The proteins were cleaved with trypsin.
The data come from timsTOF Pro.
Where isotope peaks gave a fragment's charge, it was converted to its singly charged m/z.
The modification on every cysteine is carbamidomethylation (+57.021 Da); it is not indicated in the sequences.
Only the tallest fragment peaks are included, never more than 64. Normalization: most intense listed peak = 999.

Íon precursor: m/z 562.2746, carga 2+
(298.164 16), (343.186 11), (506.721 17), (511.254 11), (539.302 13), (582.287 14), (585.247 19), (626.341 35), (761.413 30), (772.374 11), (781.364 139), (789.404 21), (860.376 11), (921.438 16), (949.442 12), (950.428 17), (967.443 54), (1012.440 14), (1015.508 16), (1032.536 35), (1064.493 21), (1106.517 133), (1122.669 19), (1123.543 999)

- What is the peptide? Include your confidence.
  RWPVSYCR
Assignment confidence: near certain, 99%
Alternative assignments: n/a

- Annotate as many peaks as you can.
  585.25 y4
781.36 y6 +PV
967.44 y7 +W
343.19 b2 +RW
539.30 b4 +PV
626.34 b5 +S
789.40 b6 +Y
949.44 b7 +C
950.43 y7-NH3
772.37 b6-NH3
761.41 a6
921.44 a7
1123.54 parent